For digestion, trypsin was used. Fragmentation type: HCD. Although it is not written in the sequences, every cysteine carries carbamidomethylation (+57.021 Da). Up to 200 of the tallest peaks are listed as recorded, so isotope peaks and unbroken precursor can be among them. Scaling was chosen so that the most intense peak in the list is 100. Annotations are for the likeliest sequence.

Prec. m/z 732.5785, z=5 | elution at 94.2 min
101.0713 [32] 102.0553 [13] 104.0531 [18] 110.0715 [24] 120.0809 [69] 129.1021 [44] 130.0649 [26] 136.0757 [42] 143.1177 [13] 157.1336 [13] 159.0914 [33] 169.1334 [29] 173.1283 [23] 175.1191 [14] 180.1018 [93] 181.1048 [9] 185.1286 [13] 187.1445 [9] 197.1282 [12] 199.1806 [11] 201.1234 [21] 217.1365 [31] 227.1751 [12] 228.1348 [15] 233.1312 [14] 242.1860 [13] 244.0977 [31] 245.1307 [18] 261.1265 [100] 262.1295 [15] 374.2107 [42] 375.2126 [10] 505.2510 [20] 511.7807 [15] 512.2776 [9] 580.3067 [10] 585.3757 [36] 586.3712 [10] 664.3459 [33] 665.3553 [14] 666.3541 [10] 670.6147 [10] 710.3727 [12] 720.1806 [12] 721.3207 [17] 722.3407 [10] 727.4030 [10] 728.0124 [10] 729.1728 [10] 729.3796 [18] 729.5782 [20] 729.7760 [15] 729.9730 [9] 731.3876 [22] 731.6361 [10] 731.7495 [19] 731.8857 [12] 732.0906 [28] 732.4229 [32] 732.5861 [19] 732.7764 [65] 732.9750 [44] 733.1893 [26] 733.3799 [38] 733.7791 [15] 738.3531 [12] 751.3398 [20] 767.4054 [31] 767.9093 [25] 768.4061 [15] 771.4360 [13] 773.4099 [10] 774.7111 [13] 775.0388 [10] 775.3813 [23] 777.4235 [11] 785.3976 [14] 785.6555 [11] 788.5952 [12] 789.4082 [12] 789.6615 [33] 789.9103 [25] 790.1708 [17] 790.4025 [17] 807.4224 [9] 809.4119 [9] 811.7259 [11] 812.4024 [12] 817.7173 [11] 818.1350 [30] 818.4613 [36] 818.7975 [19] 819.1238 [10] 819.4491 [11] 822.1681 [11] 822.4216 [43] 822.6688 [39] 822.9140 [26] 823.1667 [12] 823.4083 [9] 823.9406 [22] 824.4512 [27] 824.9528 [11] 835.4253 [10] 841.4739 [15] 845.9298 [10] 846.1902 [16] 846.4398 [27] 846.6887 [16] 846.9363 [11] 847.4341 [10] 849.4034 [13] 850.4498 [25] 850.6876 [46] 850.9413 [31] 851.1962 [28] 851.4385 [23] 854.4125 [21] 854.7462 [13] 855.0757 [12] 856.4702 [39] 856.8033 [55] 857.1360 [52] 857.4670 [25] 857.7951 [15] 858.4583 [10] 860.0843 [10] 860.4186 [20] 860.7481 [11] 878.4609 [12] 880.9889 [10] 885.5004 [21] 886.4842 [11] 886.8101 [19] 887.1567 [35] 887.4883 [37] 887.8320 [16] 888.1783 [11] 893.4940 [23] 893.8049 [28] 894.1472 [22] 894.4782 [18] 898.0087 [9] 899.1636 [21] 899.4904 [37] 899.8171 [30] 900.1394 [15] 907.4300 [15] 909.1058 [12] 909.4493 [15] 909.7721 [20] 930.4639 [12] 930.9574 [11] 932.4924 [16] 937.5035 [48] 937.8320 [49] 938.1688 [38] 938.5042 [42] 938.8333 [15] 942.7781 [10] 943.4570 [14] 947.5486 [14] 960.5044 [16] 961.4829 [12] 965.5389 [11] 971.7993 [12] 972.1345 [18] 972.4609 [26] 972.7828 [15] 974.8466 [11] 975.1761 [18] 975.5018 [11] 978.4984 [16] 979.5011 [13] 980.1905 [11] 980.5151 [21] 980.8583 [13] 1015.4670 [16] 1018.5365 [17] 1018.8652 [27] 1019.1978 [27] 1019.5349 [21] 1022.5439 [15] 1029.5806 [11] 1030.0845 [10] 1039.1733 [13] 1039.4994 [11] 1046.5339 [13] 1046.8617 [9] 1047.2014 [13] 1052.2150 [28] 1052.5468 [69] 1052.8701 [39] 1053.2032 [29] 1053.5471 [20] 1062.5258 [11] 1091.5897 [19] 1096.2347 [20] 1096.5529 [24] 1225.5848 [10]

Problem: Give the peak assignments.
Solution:
m/z 175.1191: y(1) +R
m/z 585.3757: y(5)
m/z 771.4360: y(6) +W
m/z 885.5004: y(7) +N
m/z 1022.5439: y(8) +H
m/z 511.7807: y(8)^2
m/z 580.3067: y(9)^2 +H
m/z 710.3727: y(11)^2 +FI
m/z 767.4054: y(12)^2 +N
m/z 823.9406: y(13)^2 +I
m/z 965.5389: y(16)^2 +GLL
m/z 1029.5806: y(17)^2 +K
m/z 818.1350: y(21)^3
m/z 856.4702: y(22)^3 +D
m/z 899.1636: y(23)^3 +Q
m/z 937.5035: y(24)^3 +D
m/z 980.1905: y(25)^3 +Q
m/z 1018.5365: y(26)^3 +D
m/z 1052.2150: y(27)^3 +T
m/z 261.1265: b(2) +IM[Oxidation]
m/z 374.2107: b(3) +I
m/z 505.2510: b(4) +M
m/z 721.3207: b(6) +TD
m/z 197.1282: b(2)-CH4SO
m/z 233.1312: a(2)
m/z 729.1728: prec-NH3^5
m/z 101.0713: immonium Q
m/z 104.0531: immonium M
m/z 110.0715: immonium H
m/z 120.0809: immonium F
m/z 159.0914: immonium W
m/z 262.1295: b(2)+i
m/z 375.2126: b(3)+i
m/z 512.2776: y(8)^2+i
m/z 729.3796: prec-NH3^5+i
m/z 729.5782: prec-NH3^5+2i
m/z 729.7760: prec-NH3^5+3i
m/z 767.9093: y(12)^2+i
m/z 768.4061: y(12)^2+2i
m/z 856.8033: y(22)^3+i
m/z 857.1360: y(22)^3+2i
m/z 857.4670: y(22)^3+3i
m/z 899.4904: y(23)^3+i
m/z 899.8171: y(23)^3+2i
m/z 937.8320: y(24)^3+i
m/z 938.1688: y(24)^3+2i
m/z 938.5042: y(24)^3+3i
m/z 1018.8652: y(26)^3+i
m/z 1019.1978: y(26)^3+2i
m/z 1019.5349: y(26)^3+3i
m/z 1030.0845: y(17)^2+i
m/z 1052.5468: y(27)^3+i

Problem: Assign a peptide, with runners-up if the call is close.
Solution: IM[Oxidation]IMTDQDQDGSHIKGLLINFIHHNWPSLLR 98%

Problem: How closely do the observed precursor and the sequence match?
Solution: Compared with the calculated m/z (732.5782), the error amounts to +0.4 ppm.

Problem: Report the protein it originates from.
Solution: DNA topoisomerase 2-alpha (TOP2A, P11388), residues 536 to 566.

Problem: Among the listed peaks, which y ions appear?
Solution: y1, y5, y6, y7, y8, y9, y11, y12, y13, y16, y17, y21, y22, y23, y24, y25, y26 and y27.